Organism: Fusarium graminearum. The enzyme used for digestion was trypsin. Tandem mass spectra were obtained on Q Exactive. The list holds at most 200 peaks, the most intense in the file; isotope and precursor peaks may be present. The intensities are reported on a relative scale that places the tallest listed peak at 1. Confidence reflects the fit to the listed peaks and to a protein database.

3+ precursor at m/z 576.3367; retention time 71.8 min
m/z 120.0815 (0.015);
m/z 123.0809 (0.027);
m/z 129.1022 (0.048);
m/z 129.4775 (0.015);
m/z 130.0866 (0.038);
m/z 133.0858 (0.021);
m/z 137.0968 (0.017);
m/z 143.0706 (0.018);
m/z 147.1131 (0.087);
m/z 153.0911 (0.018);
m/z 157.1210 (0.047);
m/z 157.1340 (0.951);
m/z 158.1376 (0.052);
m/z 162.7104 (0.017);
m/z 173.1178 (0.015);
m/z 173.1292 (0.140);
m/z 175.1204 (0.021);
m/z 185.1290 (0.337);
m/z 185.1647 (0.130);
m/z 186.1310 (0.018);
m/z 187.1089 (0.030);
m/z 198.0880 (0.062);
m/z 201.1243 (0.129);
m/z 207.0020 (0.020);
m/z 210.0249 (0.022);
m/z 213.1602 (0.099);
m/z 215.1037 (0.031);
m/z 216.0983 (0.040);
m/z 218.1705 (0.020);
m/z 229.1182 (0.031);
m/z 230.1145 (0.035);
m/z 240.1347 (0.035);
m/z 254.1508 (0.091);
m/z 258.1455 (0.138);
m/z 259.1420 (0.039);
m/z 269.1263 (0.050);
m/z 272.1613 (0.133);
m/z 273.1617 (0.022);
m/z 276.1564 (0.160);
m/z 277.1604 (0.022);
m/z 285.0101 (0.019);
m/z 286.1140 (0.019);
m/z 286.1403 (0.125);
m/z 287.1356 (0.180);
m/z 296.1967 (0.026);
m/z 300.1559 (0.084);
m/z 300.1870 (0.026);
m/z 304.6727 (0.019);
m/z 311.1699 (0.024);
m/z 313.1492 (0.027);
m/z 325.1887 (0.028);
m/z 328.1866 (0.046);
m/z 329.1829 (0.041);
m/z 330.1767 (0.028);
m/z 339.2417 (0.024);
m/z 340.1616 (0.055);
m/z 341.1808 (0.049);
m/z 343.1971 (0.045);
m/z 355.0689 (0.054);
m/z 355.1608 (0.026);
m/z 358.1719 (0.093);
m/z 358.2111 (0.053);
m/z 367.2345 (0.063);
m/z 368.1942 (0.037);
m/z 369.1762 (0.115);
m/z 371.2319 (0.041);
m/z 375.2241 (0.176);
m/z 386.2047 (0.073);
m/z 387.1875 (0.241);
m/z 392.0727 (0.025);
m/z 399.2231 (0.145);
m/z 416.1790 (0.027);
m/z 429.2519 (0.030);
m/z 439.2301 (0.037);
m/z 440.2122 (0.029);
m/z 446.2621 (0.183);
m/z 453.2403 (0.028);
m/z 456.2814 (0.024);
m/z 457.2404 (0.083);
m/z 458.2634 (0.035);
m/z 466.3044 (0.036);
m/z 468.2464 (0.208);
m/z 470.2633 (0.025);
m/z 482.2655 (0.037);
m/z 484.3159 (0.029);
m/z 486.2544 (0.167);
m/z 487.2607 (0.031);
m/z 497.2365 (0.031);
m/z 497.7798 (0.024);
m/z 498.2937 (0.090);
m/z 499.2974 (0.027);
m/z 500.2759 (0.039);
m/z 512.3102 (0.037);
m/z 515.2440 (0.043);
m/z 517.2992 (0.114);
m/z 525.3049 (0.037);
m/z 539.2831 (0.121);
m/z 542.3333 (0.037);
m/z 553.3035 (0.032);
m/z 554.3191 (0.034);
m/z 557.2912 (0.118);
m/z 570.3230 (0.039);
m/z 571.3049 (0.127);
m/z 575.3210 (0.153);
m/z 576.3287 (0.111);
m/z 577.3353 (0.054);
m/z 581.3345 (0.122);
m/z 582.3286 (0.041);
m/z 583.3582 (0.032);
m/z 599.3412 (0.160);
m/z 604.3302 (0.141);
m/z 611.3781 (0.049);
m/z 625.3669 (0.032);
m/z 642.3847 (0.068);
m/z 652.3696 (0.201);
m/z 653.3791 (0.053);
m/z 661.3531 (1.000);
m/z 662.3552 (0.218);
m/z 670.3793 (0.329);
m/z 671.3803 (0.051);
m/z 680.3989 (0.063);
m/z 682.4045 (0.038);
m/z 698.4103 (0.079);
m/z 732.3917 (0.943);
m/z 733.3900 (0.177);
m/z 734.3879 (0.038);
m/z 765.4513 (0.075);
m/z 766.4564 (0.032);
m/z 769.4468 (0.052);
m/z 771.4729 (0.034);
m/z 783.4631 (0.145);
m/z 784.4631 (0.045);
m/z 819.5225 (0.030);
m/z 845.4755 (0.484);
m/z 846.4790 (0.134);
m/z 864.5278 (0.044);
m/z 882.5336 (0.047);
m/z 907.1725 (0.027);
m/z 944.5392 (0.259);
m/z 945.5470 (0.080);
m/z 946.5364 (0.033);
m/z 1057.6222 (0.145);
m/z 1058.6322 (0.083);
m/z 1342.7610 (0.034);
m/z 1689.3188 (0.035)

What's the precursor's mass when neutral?
Neutral mass = 3 × (m/z − 1.00728) = 1725.988 Da.

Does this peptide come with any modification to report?
Modifications to report: none.

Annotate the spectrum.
[(147.1131, "y1 +K"), (276.1564, "y2 +E"), (375.2241, "y3 +V"), (446.2621, "y4 +A"), (517.2992, "y5 +A"), (604.3302, "y6 +S"), (661.3531, "y7 +G"), (732.3917, "y8 +A"), (845.4755, "y9 +L"), (944.5392, "y10 +V"), (1057.6222, "y11 +I"), (1342.7610, "y14 +ADV"), (185.1290, "b2 +AI"), (272.1613, "b3 +S"), (456.2814, "b5 +LA"), (571.3049, "b6 +D"), (670.3793, "b7 +V"), (783.4631, "b8 +I"), (882.5336, "b9 +V"), (129.1022, "y1-H2O"), (130.0866, "y1-NH3"), (258.1455, "y2-H2O"), (500.2759, "y5-NH3"), (254.1508, "b3-H2O"), (367.2345, "b4-H2O"), (553.3035, "b6-H2O"), (652.3696, "b7-H2O"), (765.4513, "b8-H2O"), (864.5278, "b9-H2O"), (157.1340, "a2"), (642.3847, "a7"), (173.1292, "int IS-CO"), (185.1647, "int VI-CO"), (187.1089, "int DV-CO"), (198.0880, "int AGS-H2O"), (201.1243, "int IS"), (213.1602, "int VI"), (215.1037, "int DV"), (216.0983, "int AGS"), (229.1182, "int VE"), (230.1145, "int SAA"), (286.1403, "int ADV"), (287.1356, "int AGSA"), (300.1559, "int LAD"), (328.1866, "int DVI"), (329.1829, "int LAGS"), (387.1875, "int SLAD"), (399.2231, "int LADV"), (158.1376, "a2 isotope"), (186.1310, "b2 isotope"), (273.1617, "b3 isotope"), (277.1604, "y2 isotope"), (653.3791, "b7-H2O isotope"), (662.3552, "y7 isotope"), (671.3803, "b7 isotope"), (733.3900, "y8 isotope"), (734.3879, "y8 2nd isotope"), (766.4564, "b8-H2O isotope"), (784.4631, "b8 isotope"), (846.4790, "y9 isotope"), (945.5470, "y10 isotope"), (1058.6322, "y11 isotope")]

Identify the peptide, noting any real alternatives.
AISLADVIVLAGSAAVEK
Match probability: 0.99

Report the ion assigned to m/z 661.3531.
That's y7 at m/z 661.3531, in other words the last 7 residues (GSAAVEK), charge 1+.